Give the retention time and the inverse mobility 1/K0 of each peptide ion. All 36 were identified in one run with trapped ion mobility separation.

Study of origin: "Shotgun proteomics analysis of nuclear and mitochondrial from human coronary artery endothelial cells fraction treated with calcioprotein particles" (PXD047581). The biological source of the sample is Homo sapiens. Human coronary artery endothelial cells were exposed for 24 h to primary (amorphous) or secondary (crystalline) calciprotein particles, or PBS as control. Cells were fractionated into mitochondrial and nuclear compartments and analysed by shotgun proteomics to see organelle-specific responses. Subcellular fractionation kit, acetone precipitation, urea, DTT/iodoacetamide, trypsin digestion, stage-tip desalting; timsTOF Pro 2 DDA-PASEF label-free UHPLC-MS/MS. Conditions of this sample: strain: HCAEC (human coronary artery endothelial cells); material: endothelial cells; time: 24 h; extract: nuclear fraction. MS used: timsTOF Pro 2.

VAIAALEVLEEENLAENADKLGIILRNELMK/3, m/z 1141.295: 53.0 min, 1/K0 1.308
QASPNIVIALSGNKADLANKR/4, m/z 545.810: 25.6 min, 1/K0 0.858
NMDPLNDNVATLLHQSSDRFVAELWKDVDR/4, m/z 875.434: 50.9 min, 1/K0 1.069
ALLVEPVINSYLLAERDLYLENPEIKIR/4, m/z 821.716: 51.1 min, 1/K0 1.056
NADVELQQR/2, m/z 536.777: 9.9 min, 1/K0 0.849
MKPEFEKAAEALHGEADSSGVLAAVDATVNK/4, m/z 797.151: 38.8 min, 1/K0 1.053
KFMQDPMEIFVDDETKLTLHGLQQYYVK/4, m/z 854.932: 49.0 min, 1/K0 1.052
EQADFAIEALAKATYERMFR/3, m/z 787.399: 48.9 min, 1/K0 0.989
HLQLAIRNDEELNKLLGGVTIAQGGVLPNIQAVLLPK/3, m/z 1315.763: 51.2 min, 1/K0 1.267
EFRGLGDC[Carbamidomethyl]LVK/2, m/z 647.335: 22.4 min, 1/K0 0.968
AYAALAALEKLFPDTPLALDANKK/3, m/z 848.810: 50.7 min, 1/K0 1.116
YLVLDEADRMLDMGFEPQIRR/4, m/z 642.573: 46.0 min, 1/K0 0.898
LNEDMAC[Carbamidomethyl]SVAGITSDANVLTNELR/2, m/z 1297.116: 46.4 min, 1/K0 1.341
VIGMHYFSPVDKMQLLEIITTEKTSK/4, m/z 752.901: 44.0 min, 1/K0 0.973
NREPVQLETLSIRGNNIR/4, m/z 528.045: 23.3 min, 1/K0 0.835
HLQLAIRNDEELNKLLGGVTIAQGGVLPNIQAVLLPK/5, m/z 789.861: 51.2 min, 1/K0 1.076
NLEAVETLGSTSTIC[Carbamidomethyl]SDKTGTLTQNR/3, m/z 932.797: 29.1 min, 1/K0 1.089
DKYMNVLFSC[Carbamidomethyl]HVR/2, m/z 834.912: 25.7 min, 1/K0 1.091
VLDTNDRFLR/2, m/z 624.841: 17.8 min, 1/K0 0.976
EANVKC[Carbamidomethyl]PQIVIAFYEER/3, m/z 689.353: 35.3 min, 1/K0 0.968
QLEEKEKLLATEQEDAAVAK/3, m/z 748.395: 18.4 min, 1/K0 0.959
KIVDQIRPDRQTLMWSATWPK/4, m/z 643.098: 33.4 min, 1/K0 0.937
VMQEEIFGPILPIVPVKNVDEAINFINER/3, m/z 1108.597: 52.5 min, 1/K0 1.135
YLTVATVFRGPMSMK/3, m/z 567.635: 37.3 min, 1/K0 0.845
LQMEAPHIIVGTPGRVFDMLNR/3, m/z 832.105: 43.5 min, 1/K0 0.990
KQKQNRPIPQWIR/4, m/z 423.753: 11.5 min, 1/K0 0.768
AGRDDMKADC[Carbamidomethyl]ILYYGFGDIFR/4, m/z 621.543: 45.9 min, 1/K0 0.881
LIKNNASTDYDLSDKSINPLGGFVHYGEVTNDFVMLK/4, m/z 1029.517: 46.0 min, 1/K0 1.040
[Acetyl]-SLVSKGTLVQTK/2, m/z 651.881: 22.1 min, 1/K0 0.963
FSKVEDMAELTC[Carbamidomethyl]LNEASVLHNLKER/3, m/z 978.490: 37.7 min, 1/K0 1.052
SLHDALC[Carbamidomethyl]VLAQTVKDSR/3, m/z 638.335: 37.3 min, 1/K0 0.915
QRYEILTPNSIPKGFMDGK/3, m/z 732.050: 32.5 min, 1/K0 0.966
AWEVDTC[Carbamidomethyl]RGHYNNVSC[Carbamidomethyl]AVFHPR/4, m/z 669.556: 22.8 min, 1/K0 0.921
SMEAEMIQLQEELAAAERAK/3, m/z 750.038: 44.4 min, 1/K0 0.997
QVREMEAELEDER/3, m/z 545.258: 15.7 min, 1/K0 0.821
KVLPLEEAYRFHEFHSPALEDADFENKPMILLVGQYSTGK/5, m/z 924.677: 44.5 min, 1/K0 1.087